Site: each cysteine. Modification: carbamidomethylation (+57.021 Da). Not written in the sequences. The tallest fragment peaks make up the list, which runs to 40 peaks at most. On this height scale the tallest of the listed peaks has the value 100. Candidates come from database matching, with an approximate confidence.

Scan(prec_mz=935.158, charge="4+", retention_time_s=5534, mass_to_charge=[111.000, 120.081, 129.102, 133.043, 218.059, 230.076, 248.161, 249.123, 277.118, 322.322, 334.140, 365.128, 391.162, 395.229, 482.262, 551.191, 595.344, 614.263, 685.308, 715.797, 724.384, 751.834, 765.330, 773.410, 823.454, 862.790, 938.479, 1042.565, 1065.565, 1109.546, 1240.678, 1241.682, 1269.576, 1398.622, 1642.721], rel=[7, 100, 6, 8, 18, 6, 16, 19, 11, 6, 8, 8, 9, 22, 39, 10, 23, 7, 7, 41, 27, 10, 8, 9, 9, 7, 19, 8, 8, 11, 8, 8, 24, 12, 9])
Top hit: FENYGDKFAENDVIGCFADFECGNDVELSFTK (confidence 90%)
Calculated mass: 3736.5974 Da
Cleavages seen: 15 of 31
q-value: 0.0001
Source protein: Heterogeneous nuclear ribonucleoprotein U-like protein 1 (Hnrnpul1, Q8VDM6)
Position in protein: 317-348
Measured neutral mass: 3736.603 Da
Residues the ladder does not order: F1-E2, Y4-D12, G15-F20, G23-N24, T31-K32
Fragment annotation: 120.08: immonium F | 129.10: y1-18 | 133.04: immonium C(cam) | 218.06: int GC | 230.08: int ND | 248.16: y2 | 249.12: a2 | 277.12: b2 | 334.14: int FAD | 365.13: int GCF | 391.16: b3 | 395.23: y3 | 482.26: y4 | 595.34: y5 | 715.80: b12^2 | 724.38: y6 | 765.33: b13^2 | 823.45: y7 | 938.48: y8 | 1109.55: y10 | 1269.58: y11 | 1398.62: y12 | 1642.72: b14

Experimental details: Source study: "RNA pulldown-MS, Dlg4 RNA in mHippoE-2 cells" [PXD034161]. Sample origin: Mus musculus. Recorded for this sample: strain: mHippoE-2; material: hippocampal cell line lysate; extract: RNA pulldown, streptavidin-agarose, biotin elution. Proteins were digested with trypsin. Note that the instrument was Q Exactive HF.